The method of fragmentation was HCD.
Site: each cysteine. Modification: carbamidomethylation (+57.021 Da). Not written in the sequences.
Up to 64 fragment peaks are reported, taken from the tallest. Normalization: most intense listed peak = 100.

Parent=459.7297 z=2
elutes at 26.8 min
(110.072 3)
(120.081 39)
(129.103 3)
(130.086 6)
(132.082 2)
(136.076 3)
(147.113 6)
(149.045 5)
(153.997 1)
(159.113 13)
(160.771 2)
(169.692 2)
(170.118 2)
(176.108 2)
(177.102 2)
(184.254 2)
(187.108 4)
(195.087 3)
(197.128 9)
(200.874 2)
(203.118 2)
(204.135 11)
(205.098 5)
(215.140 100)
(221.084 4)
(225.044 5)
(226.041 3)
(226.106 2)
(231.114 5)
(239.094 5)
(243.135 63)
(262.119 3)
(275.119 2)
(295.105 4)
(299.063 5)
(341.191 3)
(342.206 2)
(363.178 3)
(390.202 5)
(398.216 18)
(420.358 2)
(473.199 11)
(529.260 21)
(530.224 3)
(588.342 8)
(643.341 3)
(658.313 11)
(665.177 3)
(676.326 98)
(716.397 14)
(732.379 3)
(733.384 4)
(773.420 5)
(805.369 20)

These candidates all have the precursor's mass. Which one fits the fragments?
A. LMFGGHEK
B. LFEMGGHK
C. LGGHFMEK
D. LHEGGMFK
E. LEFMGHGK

Choice E, LEFMGHGK. The matched b and y ions number 2 for A, 6 for B, 2 for C, 2 for D and 9 for E.

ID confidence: 0.99
Labelled peaks:
110.07 imm H
120.08 imm F
129.10 y1-H2O
130.09 y1-NH3
147.11 y1
187.11 y2-NH3
195.09 internal-GH
204.14 y2
215.14 a2
243.14 b2
341.19 y3
390.20 b3
398.22 y4
473.20 internal-FMGH
529.26 y5
676.33 y6
805.37 y7